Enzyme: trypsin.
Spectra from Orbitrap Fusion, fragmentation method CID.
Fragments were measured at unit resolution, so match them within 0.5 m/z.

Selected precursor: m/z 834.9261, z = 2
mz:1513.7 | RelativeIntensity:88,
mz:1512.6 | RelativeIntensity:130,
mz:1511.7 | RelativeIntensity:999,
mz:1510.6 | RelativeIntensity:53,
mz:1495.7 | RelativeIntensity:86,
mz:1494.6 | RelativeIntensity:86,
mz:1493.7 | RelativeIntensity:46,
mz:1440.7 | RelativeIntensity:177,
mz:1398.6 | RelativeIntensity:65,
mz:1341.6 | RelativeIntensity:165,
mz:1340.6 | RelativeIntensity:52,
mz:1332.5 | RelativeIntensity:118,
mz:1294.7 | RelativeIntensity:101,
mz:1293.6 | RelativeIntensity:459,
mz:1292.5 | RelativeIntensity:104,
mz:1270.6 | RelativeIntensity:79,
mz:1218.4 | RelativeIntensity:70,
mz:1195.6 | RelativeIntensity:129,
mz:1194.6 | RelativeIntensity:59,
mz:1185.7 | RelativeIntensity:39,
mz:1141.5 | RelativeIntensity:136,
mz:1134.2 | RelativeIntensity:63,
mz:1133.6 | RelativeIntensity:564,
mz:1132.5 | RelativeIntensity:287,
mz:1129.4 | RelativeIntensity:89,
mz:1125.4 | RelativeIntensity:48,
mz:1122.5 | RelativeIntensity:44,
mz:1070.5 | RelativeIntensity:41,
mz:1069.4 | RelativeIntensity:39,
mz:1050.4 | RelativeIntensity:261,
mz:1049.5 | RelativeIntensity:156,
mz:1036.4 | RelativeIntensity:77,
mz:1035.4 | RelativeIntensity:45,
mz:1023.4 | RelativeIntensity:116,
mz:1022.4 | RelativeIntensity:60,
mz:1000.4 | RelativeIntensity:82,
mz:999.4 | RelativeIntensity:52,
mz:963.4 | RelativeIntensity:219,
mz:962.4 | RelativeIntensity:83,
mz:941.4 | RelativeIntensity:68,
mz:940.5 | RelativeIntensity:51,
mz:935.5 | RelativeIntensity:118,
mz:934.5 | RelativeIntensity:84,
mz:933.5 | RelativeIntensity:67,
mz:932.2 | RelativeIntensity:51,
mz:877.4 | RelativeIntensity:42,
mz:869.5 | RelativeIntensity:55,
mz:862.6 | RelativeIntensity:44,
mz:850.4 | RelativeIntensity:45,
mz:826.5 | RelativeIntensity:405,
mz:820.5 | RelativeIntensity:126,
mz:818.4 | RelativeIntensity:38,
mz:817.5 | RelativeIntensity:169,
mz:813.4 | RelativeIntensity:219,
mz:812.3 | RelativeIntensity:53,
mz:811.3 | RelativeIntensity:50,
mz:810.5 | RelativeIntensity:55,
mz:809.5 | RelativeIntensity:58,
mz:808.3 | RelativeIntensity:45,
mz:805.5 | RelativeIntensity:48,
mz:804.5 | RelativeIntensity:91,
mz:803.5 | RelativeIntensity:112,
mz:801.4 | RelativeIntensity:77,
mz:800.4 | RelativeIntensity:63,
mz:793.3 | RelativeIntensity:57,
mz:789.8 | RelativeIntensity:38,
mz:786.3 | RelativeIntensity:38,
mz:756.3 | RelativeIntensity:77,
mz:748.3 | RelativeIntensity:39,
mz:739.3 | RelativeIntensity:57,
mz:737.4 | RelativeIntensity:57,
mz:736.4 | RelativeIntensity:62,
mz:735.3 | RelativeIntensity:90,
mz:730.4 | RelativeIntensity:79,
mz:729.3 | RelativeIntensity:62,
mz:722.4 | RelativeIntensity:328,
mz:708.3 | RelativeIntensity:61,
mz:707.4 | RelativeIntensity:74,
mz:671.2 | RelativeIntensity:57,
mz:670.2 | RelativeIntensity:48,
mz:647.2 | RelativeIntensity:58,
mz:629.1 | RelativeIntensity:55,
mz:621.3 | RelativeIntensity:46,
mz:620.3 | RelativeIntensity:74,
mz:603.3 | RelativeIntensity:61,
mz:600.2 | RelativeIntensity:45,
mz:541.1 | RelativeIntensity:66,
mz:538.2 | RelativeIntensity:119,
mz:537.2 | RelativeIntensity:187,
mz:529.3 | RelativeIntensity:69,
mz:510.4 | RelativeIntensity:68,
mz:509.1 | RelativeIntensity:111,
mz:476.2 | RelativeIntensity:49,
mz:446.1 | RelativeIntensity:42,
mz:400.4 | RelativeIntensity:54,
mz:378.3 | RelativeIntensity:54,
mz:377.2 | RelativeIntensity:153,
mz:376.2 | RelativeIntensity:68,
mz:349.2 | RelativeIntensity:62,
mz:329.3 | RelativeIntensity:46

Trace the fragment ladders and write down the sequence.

Taking the precursor at m/z 834.9261 with its charge of 2+, we get a neutral mass of 1667.838 Da.

y series, reading in from the C-terminus, initial value water plus a proton (19.018):
y? 620.3: +601.3 = a gap of unknown composition
y? 820.5: +200.2 = perhaps A + E, or L/I + S, or T + V (order unknown)
y? 877.4: +56.9 = G
y? 934.5: +57.1 = G
y? 1035.4: +100.9 = T
y? 1132.5: +97.1 = P
y? 1292.5: +160.0 = C(+57.02)
Difference between MH+ and the last y ion: 376.3 = F with the terminal +229.16

b ladder, starting at 1.007 for a proton, read from the N-terminus:
b1 377.2: +376.2 = F with the terminal +229.16
b2 537.2: +160.0 = C(+57.02)
b4 735.3: +198.1 = perhaps P + T, or V + V (order unknown)
b? 962.4: +227.1 = perhaps A + R, or L/I + N, or Q + V (order unknown)
b? 1049.5: +87.1 = S
b? 1494.6: +445.1 = a gap of unknown composition
Subtract the last b ion from the whole peptide (MH+, less water): 156.2 = R

b 962.4 plus y 820.5 differs from the neutral mass plus two protons by 113.0 = L/I

Sequence with mass gaps: [+229.1629]-FC[+57.0215]PTGGLS(445.1 Da)R. Any L could be I.

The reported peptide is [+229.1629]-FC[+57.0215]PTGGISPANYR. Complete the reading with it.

PANY accounts for the 445.1 gap (calc. 445.196).
The peptide's calculated mass is 1667.829 Da.

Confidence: secure, 99%
Assignments:
y5	620.3
y7	820.5
y8	877.4
y9	934.5
y10	1035.4
y11	1132.5
y12	1292.5
b1	377.2
b2	537.2
b4	735.3
b7	962.4
b8	1049.5
b12	1494.6
y5-NH3	603.3
y7-NH3	803.5
a1	349.2
a2 or y10-H2O^2	509.1
b1 13C	378.3
b12 13C	1495.7